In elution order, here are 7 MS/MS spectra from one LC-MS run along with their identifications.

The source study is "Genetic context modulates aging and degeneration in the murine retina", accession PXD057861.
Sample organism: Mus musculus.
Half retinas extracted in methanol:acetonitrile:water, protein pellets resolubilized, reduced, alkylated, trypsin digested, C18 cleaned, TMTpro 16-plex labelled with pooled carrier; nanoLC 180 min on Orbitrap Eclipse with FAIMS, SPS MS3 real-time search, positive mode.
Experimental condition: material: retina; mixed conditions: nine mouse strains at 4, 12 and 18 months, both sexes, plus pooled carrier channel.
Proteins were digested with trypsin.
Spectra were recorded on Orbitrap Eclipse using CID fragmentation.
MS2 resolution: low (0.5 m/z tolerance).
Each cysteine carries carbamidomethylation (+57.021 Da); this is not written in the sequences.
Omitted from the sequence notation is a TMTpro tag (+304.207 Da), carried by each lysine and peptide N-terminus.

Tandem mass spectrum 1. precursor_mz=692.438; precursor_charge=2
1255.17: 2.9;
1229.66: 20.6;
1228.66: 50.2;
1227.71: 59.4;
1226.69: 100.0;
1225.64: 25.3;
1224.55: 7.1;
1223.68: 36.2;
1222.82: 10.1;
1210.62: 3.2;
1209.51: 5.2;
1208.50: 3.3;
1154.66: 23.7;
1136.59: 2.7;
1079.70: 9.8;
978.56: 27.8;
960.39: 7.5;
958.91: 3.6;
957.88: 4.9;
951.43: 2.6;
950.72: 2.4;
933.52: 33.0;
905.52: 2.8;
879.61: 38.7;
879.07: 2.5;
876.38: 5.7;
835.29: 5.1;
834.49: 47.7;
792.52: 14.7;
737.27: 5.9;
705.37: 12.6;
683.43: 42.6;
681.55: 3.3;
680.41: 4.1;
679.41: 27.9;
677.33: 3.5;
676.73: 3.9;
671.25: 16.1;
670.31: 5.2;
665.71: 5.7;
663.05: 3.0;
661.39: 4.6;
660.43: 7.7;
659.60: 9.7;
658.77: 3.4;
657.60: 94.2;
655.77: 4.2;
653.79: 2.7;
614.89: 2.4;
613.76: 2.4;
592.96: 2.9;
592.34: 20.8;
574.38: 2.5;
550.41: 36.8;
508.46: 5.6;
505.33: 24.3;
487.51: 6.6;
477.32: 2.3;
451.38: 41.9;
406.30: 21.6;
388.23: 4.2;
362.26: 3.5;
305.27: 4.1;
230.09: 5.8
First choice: TVSIEVK - 99%
Identified fragments: b1 (406.30) | y1 (451.38) | a2 (477.32) | b2 (505.33) | y2 (550.41) | b3-H2O (574.38) | b3 (592.34) | y3 (679.41) | y3 M+1 (680.41) | p-H2O^2 (683.43) | b4 (705.37) | y4 (792.52) | b5 (834.49) | b5 M+1 (835.29) | y5 (879.61) | a6 (905.52) | b6 (933.52) | y6 (978.56)

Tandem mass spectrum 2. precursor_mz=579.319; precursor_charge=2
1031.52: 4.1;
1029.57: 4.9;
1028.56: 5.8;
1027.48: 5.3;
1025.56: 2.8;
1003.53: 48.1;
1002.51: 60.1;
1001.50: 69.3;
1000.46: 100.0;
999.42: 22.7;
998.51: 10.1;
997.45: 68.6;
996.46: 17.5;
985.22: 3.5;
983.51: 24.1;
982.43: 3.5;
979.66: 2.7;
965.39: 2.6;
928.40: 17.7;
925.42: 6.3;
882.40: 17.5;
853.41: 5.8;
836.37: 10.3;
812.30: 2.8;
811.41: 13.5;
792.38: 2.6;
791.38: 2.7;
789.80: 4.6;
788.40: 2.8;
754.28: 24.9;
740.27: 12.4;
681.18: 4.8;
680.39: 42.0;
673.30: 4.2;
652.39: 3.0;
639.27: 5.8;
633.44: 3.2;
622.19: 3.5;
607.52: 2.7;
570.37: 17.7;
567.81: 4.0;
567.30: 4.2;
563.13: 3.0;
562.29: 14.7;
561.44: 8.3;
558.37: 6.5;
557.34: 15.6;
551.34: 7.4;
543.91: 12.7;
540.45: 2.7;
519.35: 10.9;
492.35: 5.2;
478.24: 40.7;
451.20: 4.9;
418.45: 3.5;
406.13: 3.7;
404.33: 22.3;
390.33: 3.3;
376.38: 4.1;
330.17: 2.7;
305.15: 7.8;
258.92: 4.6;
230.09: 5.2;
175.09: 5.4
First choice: VFEMATR - 99%
Identified fragments: y1 (175.09) | y3-NH3 (330.17) | a1 (376.38) | b1 (404.33) | y4 (478.24) | b2 (551.34) | p-H2O^2 (570.37) | a3 (652.39) | b3 (680.39) | y6 (754.28) | b4 (811.41) | b4 M+1 (812.30) | b5 (882.40) | b6 (983.51)

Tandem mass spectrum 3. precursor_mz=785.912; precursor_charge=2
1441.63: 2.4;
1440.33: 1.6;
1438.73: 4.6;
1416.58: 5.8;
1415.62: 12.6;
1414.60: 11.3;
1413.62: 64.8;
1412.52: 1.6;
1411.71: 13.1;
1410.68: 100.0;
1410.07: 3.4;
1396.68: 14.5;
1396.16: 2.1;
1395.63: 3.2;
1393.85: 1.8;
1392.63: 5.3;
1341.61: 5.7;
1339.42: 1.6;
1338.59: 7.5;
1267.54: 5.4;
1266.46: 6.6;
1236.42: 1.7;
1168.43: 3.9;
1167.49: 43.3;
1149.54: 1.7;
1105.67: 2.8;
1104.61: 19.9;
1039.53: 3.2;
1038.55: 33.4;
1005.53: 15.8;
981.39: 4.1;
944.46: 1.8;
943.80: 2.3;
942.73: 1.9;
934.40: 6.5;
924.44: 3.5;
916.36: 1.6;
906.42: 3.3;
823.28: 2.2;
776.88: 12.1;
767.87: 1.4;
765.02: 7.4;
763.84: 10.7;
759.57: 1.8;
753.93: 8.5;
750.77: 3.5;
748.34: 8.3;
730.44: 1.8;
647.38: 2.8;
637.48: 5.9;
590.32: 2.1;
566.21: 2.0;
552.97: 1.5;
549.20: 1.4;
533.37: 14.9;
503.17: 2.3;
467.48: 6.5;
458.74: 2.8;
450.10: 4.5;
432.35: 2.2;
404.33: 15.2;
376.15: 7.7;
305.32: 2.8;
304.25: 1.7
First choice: VEGGTWAVYER - 99%
Identified fragments: y2 (304.25) | b1 (404.33) | b2 (533.37) | b3 (590.32) | y5 (637.48) | b4 (647.38) | b5-H2O (730.44) | b5 (748.34) | p-H2O^2 (776.88) | y6 (823.28) | y7-H2O (906.42) | y7 (924.44) | b6 (934.40) | y8 (981.39) | b7 (1005.53) | y9 (1038.55) | y9 M+1 (1039.53) | b8 (1104.61) | b8 M+1 (1105.67) | y10-H2O (1149.54) | y10 (1167.49) | y10 M+1 (1168.43) | b10 (1396.68)

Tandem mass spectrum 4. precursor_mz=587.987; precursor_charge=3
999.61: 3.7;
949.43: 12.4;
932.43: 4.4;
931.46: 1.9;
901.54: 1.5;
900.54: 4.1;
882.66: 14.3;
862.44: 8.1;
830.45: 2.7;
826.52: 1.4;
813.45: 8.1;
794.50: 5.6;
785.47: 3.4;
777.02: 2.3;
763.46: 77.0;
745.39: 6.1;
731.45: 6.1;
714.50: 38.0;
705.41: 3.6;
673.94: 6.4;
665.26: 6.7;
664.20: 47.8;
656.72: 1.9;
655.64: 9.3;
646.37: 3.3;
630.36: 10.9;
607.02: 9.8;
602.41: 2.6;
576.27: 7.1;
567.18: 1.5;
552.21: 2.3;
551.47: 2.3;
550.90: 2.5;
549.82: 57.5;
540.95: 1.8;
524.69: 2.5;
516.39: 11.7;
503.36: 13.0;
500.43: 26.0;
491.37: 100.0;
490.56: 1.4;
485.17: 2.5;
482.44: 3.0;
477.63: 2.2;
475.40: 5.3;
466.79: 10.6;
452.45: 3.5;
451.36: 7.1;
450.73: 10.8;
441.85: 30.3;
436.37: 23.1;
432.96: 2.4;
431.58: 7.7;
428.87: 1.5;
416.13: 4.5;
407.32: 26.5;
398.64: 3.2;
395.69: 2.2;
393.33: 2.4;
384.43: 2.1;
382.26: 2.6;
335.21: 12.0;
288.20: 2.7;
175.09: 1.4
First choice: PTPNVSVVDLTCR - 99%
Identified fragments: y2 (335.21) | y6^2 (382.26) | b5^2 (407.32) | y3 (436.37) | b6-H2O^2 (441.85) | b6^2 (450.73) | b7-H2O^2 (491.37) | b7^2 (500.43) | b2 (503.36) | b8^2 (549.82) | y11^2 (630.36) | y5-H2O (646.37) | y5 or b10^2 (664.20) | b4 or b11^2 (714.50) | y6 (763.46) | b12^2 (794.50) | b5 (813.45) | y7 (862.44) | b6-H2O (882.66) | b6 (900.54) | b6 M+1 (901.54) | y8 (949.43) | b7 (999.61)

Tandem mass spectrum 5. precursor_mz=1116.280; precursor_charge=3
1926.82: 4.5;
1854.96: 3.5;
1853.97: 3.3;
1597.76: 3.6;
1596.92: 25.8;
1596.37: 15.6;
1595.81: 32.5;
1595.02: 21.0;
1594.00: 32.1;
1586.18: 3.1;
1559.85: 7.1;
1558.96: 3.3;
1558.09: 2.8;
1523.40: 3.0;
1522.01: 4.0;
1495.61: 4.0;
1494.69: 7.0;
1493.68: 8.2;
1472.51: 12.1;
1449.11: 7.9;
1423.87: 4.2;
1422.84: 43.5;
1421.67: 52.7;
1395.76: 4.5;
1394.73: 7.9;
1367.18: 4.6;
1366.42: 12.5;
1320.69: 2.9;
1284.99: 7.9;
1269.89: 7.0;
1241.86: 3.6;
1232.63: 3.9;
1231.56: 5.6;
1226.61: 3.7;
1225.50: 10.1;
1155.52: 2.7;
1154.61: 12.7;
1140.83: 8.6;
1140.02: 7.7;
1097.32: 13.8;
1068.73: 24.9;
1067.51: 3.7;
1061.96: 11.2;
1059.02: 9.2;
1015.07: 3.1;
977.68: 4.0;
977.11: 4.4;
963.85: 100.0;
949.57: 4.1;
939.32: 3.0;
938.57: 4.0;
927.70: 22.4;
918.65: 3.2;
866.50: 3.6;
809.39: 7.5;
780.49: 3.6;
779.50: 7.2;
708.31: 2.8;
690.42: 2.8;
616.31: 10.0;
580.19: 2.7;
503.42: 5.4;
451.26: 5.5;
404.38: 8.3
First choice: VVLYSSDYYVKPVASEETQEK - 99%
Identified fragments: b1 (404.38) | y1 (451.26) | b2 (503.42) | y2 (580.19) | b3 (616.31) | y3-H2O (690.42) | y3 (708.31) | b4 (779.50) | b4 M+1 (780.49) | y4 (809.39) | b5 (866.50) | y11-H2O^2 (918.65) | y11^2 (927.70) | y5 (938.57) | b11^2 (963.85) | y12^2 (977.11) | y13^2 (1059.02) | b13^2 (1061.96) | y6 (1067.51) | b7 (1068.73) | b14^2 (1097.32) | y14^2 (1140.02) | b15^2 (1140.83) | y7 (1154.61) | y7 M+1 (1155.52) | y8 (1225.50) | y8 M+1 (1226.61) | b8 (1231.56) | b8 M+1 (1232.63) | b17^2 (1269.89) | y17^2 (1284.99) | y18^2 (1366.42) | b9 (1394.73) | b9 M+1 (1395.76) | y10 (1421.67) | y20^2 (1472.51) | b10 (1493.68) | b10 M+1 (1494.69) | y11 (1853.97) | y11 M+1 (1854.96)

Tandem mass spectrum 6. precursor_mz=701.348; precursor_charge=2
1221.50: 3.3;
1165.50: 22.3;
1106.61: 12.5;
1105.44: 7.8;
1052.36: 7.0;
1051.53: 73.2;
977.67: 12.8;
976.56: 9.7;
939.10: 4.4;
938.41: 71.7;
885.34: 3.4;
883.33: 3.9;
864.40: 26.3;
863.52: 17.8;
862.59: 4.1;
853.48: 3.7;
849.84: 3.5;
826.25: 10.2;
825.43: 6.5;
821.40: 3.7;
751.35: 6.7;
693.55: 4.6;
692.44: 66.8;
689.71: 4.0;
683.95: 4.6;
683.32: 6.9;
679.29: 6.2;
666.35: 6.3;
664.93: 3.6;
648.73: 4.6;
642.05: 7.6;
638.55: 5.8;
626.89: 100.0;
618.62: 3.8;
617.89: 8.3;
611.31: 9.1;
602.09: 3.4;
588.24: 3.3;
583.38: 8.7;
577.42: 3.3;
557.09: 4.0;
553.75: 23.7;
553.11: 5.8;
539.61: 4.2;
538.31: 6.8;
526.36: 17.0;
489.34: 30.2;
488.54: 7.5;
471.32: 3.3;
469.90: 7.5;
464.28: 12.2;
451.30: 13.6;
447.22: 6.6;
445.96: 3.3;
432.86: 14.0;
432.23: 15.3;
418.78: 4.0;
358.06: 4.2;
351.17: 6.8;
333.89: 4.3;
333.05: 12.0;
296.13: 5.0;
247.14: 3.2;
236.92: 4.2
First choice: FEEDIINSM - 99%
Identified fragments: y2 (236.92) | y3-H2O (333.05) | y3 (351.17) | y4-NH3 (447.22) | y4 (464.28) | y5 (577.42) | y7 (821.40) | b4 (825.43) | b5 (938.41) | b6 (1051.53) | b6 M+1 (1052.36) | b7 (1165.50)

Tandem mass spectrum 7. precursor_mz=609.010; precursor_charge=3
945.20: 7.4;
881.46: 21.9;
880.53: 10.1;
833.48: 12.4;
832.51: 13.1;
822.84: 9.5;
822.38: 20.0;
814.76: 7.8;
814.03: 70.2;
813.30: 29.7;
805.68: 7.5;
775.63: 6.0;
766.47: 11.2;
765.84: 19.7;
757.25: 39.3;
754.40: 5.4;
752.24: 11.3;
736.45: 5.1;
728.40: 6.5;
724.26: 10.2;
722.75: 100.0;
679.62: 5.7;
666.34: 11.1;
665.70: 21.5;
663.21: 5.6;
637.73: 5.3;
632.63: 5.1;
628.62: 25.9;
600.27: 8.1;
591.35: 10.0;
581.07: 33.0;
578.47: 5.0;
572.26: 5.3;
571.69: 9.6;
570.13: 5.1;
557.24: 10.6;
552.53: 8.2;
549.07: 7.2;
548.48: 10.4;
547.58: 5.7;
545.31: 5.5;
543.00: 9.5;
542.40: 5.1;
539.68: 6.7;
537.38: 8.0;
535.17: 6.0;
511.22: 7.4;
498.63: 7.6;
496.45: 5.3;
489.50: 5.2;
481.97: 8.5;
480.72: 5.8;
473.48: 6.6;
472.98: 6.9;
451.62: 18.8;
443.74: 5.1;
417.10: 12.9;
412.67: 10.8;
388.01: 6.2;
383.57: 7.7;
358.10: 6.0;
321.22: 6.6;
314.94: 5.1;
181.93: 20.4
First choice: VANWGIQSLGLSLY - 90%
Identified fragments: y1 (181.93) | b7^2 (537.38) | y5 (552.53) | b8^2 (581.07) | b9-H2O^2 (628.62) | b10^2 (666.34) | b11^2 (722.75) | b12-H2O^2 (757.25) | b12^2 (765.84) | b4 (775.63) | b13^2 (822.38) | b5 (832.51) | y8 (880.53)